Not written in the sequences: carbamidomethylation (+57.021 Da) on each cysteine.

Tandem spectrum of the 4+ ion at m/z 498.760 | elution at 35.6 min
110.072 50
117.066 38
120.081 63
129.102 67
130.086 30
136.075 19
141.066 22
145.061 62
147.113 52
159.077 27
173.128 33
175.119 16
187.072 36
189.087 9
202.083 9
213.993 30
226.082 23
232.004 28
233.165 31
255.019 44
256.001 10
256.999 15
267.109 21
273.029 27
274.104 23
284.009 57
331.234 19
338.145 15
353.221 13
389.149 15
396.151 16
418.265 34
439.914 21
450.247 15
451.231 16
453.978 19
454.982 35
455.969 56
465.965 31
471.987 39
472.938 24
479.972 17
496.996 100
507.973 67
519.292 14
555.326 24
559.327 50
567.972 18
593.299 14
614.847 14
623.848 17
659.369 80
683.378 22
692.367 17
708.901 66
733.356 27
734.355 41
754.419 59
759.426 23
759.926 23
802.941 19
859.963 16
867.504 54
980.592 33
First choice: SGENSTVAEHLIAQHSAIK, confident, 99%
Elemental formula: C84H138N26O30; Matched intensity: 54%; Protein: COP9 signalosome complex subunit 6 (COPS6, Q7L5N1); Protein's organism: Homo sapiens; Observed mass: 1991.011 Da; Residues the ladder does not order: S1-G2, A17-I18
Marked peaks: 659.37 (y12^2+), 129.10 (y1-18), 708.90 (y13^2+), 145.06 (b2), 754.42 (y7), 867.50 (y8), 147.11 (y1), 559.33 (y10^2+), 110.07 (imm. H), 117.07 (a2), 187.07 (int. GE), 418.27 (y4), 980.59 (y9), 130.09 (y1-17), 159.08 (int. SA), 472.94 (y13^3+), 555.33 (y5), 759.93 (y14^2+ 13C), 274.10 (b3), 759.43 (y14^2+), 683.38 (y6), 141.07 (int. SA-18), 439.91 (y12^3+), 267.11 (int. EH), 802.94 (y15^2+), 331.23 (y3), 623.85 (y11^2+), 451.23 (int. AEHL), 859.96 (y16^2+), 338.15 (int. AEH), 450.25 (int. IAQH), 614.85 (y11-18^2+), 189.09 (int. ST), 202.08 (int. NS)

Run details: The sample comes from Homo sapiens. Precursor fragmentation: HCD.